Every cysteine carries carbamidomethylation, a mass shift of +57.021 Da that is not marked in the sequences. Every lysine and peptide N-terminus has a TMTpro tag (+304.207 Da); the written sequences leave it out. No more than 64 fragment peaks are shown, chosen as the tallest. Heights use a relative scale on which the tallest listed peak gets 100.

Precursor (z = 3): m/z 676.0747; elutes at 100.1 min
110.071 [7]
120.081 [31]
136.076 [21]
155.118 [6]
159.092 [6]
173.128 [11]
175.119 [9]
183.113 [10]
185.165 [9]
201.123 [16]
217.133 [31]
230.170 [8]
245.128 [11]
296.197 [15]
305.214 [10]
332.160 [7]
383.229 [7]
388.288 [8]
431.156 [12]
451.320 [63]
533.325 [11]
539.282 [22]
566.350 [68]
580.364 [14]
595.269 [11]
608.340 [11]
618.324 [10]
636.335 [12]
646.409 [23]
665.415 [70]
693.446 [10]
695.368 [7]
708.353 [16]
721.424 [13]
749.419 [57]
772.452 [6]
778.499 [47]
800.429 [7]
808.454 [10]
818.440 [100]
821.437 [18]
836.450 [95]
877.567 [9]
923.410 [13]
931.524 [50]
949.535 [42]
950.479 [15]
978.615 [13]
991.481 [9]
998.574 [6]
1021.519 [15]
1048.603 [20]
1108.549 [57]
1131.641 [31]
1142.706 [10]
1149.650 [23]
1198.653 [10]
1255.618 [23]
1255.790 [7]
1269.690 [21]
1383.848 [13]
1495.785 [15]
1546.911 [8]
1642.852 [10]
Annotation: 173.128 internal-LS-CO, 183.113 internal-LS-H2O, 201.123 internal-LS, 305.214 cleaved tag, 451.320 y1, 539.282 b2, 566.350 y2, 608.340 a3, 618.324 b3-H2O, 636.335 b3, 665.415 y3, 721.424 a4, 749.419 b4, 772.452 b5-CH4SO, 778.499 y4, 808.454 a5, 818.440 b5-H2O, 836.450 b5, 877.567 y5, 931.524 b6-H2O, 949.535 b6, 978.615 y6, 1048.603 b7, 1131.641 b8-H2O, 1149.650 b8
ID: M(+15.99)SPLSIVTVLVDK (0.99)
PTMs: oxidation on M1; Elemental formula: C79[13C]14H162N16[15N]4O26S; Calculated monoisotopic mass: 2025.2041 Da; Precursor error: -0.9 ppm; Explained intensity: 60%; Backbone bonds with an ion: 11 of 12; Source protein: Acyl-CoA thioesterase 9 (Acot9, F7ETS0); Organism: Rattus norvegicus; Observed mass: 2025.202 Da

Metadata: The biological material was derived from Rattus norvegicus. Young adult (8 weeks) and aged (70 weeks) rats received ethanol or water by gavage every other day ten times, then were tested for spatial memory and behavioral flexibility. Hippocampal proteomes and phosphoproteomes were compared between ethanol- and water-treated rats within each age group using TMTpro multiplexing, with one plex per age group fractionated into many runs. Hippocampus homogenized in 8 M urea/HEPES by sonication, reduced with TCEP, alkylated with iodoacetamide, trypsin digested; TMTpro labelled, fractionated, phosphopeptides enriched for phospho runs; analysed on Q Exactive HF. Experimental condition: material: hippocampus; time: young adult (8 weeks old at start); tmt mix: ethanol gavage and water gavage rats; fraction: 24. The protease here was trypsin. Acquisition was done on Q Exactive HF.